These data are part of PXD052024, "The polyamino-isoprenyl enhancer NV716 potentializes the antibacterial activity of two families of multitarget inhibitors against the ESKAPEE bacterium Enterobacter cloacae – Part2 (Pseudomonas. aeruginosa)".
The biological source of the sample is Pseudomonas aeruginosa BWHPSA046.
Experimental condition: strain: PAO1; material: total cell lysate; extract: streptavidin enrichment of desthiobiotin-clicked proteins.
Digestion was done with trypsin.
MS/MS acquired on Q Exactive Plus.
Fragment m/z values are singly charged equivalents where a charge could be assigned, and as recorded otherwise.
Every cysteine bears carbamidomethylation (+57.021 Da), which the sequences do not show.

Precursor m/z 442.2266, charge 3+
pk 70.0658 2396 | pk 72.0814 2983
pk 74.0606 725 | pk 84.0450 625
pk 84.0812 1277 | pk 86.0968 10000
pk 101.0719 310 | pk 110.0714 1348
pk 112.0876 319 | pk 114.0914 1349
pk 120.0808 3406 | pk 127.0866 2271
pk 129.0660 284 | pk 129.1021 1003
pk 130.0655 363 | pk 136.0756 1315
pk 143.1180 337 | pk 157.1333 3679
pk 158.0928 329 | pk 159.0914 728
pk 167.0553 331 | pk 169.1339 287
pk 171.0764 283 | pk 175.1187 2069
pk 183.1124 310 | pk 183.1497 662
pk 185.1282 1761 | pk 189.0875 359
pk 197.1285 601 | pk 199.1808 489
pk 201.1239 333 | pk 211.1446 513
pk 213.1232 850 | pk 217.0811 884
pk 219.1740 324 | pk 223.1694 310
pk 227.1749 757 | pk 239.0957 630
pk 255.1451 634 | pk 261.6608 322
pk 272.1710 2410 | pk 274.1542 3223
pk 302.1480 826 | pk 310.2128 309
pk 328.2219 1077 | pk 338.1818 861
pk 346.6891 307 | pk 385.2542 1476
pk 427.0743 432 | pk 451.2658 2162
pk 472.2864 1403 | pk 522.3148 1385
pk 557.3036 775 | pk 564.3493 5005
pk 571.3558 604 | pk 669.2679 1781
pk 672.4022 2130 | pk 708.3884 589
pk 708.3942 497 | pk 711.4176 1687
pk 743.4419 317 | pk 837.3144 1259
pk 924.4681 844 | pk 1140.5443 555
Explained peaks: y1 +R at 175.1187 | y2 +P at 272.1710 | y3 +I at 385.2542 | y4 +H at 522.3148 | y4²⁺ at 261.6608 | y5 +W at 708.3942 | y7 +TD at 924.4681 | y9 +TD at 1140.5443 | b2 +AL at 185.1282 | y1-NH3 at 158.0928 | y2-NH3 at 255.1451 | a2 at 157.1333 | imm P at 70.0658 | imm T at 74.0606 | imm L/I at 86.0968 | imm H at 110.0714 | imm R-NH3 at 112.0876 | imm W at 159.0914
Putative peptide: ALTDTDWHIPR
Confidence: 99%
Could also be: none found
Modifications: none | Molecular formula: C59H89N17O18 | Calculated monoisotopic mass: 1323.6571 Da | From protein: N-formylglutamate deformylase (hutG, Q9HU92) | Residues: 39-49 | Protein's organism: Pseudomonas aeruginosa | Neutral mass: 1323.658 Da | Residues the ladder does not order: A1-L2, T3-D4, T5-D6